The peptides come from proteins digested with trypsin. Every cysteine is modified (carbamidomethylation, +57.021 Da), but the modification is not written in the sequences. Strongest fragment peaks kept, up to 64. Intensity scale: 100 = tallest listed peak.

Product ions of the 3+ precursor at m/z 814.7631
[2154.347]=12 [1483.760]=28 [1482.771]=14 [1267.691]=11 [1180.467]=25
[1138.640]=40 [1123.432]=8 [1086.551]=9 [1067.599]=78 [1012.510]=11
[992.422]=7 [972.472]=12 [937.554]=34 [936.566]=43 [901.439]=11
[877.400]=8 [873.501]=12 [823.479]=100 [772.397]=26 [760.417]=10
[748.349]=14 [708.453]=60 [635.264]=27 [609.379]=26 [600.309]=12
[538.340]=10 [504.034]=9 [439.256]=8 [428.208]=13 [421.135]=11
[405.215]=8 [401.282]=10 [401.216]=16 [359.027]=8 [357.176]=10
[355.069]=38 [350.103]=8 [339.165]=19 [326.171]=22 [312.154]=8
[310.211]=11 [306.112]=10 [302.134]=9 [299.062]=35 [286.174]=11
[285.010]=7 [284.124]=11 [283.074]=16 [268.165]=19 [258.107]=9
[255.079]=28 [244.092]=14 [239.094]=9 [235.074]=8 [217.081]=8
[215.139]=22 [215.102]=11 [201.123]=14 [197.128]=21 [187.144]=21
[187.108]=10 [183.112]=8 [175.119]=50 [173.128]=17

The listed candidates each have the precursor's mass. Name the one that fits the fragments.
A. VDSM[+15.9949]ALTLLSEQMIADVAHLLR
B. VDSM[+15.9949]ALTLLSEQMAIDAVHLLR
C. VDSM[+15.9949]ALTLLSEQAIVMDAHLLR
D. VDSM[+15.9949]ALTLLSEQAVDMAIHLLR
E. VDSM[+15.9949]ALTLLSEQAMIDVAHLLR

The answer is VDSM[+15.9949]ALTLLSEQAMIDVAHLLR, option E. Matches (b and y ions) = 10 for A, 10 for B, 9 for C, 8 for D and 12 for E.

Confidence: almost certain
Explained peaks: 175.119: y1, 401.282: y3, 538.340: y4, 609.379: y5, 708.453: y6, 823.479: y7, 936.566: y8, 1067.599: y9, 1138.640: y10, 1482.771: y13, 215.102: b2, 302.134: b3, 284.124: b3-H2O, 1012.510: b19-H2O 2+, 187.108: a2, 268.165: int(ALT-H2O), 286.174: int(ALT), 306.112: int(SM[+15.9949]A), 350.103: int(DSM[+15.9949]), 421.135: int(DSM[+15.9949]A)